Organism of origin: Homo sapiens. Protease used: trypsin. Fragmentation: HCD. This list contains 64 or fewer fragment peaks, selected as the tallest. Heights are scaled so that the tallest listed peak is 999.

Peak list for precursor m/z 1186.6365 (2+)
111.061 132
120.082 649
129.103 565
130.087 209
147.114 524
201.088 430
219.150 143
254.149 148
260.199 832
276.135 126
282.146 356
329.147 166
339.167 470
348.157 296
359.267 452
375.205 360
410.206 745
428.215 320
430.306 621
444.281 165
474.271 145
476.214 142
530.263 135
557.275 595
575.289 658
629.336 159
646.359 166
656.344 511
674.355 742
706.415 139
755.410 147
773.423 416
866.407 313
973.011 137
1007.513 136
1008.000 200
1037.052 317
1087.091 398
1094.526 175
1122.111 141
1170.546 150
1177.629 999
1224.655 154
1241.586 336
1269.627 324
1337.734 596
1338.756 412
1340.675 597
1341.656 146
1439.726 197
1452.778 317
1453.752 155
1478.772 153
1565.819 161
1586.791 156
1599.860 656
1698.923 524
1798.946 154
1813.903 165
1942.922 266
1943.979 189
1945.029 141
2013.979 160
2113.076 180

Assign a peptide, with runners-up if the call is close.
EAVGAFVVFDISRSSTFEAVLK
Match probability: 99%

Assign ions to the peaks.
147.114,y1
260.199,y2
359.267,y3
430.306,y4
706.415,y6
1224.655,y11
1337.734,y12
1452.778,y13
1599.860,y14
1698.923,y15
1945.029,y17
973.011,y17++
1037.052,y19++
1122.111,y21++
201.088,b2
428.215,b5
575.289,b6
674.355,b7
773.423,b8
1478.772,b14
1565.819,b15
1813.903,b17
1942.922,b18
2013.979,b19
1007.513,b19++
2113.076,b20
129.103,y1-H2O
130.087,y1-NH3
282.146,b3-H2O
339.167,b4-H2O
410.206,b5-H2O
557.275,b6-H2O
656.344,b7-H2O
755.410,b8-H2O
646.359,a7
1177.629,precursor-H2O++
276.135,internal GAF
348.157,internal FEA
375.205,internal VGAF
120.082,immonium F

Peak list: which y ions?
y1, y2, y3, y4, y6, y11, y12, y13, y14, y15, y17, y19 and y21.

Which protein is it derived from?
Ras-related protein Rab-32 (RAB32, Q13637), residues 98 to 119.